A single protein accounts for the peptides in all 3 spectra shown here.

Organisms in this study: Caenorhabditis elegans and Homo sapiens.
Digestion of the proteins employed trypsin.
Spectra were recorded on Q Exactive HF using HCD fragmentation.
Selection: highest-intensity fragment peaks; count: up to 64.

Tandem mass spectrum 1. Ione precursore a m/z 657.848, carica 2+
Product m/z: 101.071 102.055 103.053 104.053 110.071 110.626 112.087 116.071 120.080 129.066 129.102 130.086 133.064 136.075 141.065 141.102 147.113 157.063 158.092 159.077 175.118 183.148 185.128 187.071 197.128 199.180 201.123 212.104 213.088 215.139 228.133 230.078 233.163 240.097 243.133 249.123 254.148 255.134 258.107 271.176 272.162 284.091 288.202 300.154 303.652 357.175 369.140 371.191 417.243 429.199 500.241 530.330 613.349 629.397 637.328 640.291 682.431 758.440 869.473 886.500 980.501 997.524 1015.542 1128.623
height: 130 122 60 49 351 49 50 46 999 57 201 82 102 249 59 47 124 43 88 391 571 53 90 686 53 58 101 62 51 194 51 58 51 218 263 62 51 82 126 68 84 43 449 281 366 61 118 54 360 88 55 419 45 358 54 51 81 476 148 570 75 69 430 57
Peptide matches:
1. DALEQEVIELR [secure, 99%]
Fragment matches: {"175.118": "y1 +R", "288.202": "y2 +L", "417.243": "y3 +E", "530.330": "y4 +I", "629.397": "y5 +V", "758.440": "y6 +E", "886.500": "y7 +Q", "1015.542": "y8 +E", "1128.623": "y9 +L", "187.071": "b2 +DA", "300.154": "b3 +L", "429.199": "b4 +E", "158.092": "y1-NH3", "271.176": "y2-NH3", "869.473": "y7-NH3", "997.524": "y8-H2O", "159.077": "a2", "272.162": "a3", "185.128": "int AL", "215.139": "int LE-CO", "240.097": "int EQ-H2O", "243.133": "int LE", "258.107": "int EQ", "357.175": "int QEV", "371.191": "int LEQ", "101.071": "imm(Q)", "102.055": "imm(E)", "112.087": "imm(R-NH3)"}

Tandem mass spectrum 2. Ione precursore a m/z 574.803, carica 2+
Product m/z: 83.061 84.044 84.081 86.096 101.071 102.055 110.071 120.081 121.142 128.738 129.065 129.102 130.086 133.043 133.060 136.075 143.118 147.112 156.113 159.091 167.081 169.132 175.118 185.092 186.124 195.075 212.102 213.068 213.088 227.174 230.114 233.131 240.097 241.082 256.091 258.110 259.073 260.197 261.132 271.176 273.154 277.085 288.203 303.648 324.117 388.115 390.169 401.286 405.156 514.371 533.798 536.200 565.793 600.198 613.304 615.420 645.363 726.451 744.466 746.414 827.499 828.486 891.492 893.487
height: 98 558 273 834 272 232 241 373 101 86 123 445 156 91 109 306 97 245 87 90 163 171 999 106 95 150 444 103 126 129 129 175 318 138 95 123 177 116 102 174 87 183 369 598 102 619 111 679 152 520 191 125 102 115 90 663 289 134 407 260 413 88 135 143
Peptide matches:
1. QEM[Oxidation]ETILLR [secure, 99%]
Fragment matches: {"175.118": "y1 +R", "288.203": "y2 +L", "401.286": "y3 +L", "514.371": "y4 +I", "615.420": "y5 +T", "744.466": "y6 +E", "891.492": "y7 +M[Oxidation]", "258.110": "b2 +QE", "271.176": "y2-NH3", "726.451": "y6-H2O", "827.499": "y7-CH4SO", "240.097": "b2-H2O", "241.082": "b2-NH3", "388.115": "b3-NH3", "101.071": "a1", "230.114": "a2", "565.793": "p-H2O^2", "227.174": "int IL", "259.073": "int EM[Oxidation]-H2O", "277.085": "int EM[Oxidation]", "84.044": "imm(E-H2O)", "86.096": "imm(L/I)", "102.055": "imm(E)"}

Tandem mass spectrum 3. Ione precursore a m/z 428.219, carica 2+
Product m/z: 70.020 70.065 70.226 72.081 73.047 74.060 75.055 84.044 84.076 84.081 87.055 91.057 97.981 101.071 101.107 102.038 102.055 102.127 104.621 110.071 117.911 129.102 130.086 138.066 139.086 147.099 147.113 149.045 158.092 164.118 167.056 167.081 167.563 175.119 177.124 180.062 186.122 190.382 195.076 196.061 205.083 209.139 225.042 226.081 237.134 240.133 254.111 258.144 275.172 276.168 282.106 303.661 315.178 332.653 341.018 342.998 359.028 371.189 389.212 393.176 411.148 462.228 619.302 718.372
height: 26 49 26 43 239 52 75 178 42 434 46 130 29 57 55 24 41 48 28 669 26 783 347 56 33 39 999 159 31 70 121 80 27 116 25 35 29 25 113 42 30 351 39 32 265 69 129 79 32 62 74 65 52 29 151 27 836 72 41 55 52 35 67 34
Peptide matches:
1. HVTENQK [probable, 95%]
Fragment matches: {"147.113": "y1 +K", "275.172": "y2 +Q", "389.212": "y3 +N", "619.302": "y5 +TE", "718.372": "y6 +V", "237.134": "b2 +HV", "129.102": "y1-H2O", "130.086": "y1-NH3", "258.144": "y2-NH3", "209.139": "a2", "72.081": "imm(V)", "74.060": "imm(T)", "84.044": "imm(E-H2O)", "84.081": "imm(K-NH3)", "87.055": "imm(N)", "101.071": "imm(Q)", "101.107": "imm(K)", "102.055": "imm(E)", "110.071": "imm(H)"}

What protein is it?
Progesterone-induced-blocking factor 1 (PIBF1, Q8WXW3, Homo sapiens).

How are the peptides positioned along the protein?
QEMETILLR (126-134), DALEQEVIELR (272-282), HVTENQK (713-719).

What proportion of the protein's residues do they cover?
4% of the protein: 27 of 757 residues.